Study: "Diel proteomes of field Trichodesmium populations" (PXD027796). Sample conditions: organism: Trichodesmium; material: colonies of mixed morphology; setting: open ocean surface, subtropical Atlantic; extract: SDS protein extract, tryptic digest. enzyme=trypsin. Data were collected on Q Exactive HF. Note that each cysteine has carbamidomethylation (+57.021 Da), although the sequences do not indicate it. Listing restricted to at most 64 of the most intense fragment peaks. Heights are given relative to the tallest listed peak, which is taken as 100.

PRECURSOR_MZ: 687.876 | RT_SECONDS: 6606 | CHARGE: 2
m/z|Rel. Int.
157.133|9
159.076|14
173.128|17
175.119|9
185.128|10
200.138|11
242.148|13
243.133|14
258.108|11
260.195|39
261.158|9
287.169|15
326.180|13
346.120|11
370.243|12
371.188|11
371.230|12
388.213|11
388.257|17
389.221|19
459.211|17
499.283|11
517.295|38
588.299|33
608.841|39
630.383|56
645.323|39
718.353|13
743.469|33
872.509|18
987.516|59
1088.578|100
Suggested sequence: SAKTDEILEQLK, confident, 99%
Chemical formula: C59H103N15O22; Intensity explained: 74%; Cleavages seen: 9 of 11; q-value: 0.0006; Neutral mass: 1373.737 Da; Residues whose order the peaks leave open: S1-A2, L11-K12
Fragment assignments: b2 159.076 | int AK 200.138 | int QL 242.148 | int EI 243.133 | int EQ 258.108 | y2 260.195 | b3 287.169 | int TDE 346.120 | y3-H2O 370.243 | b4-NH3 371.188 | y3-NH3 371.230 | b4 388.213 | y3 388.257 | y4-H2O 499.283 | y4 517.295 | y10++ 608.841 | y5 630.383 | y6 743.469 | y7 872.509 | b9 987.516 | y9 1088.578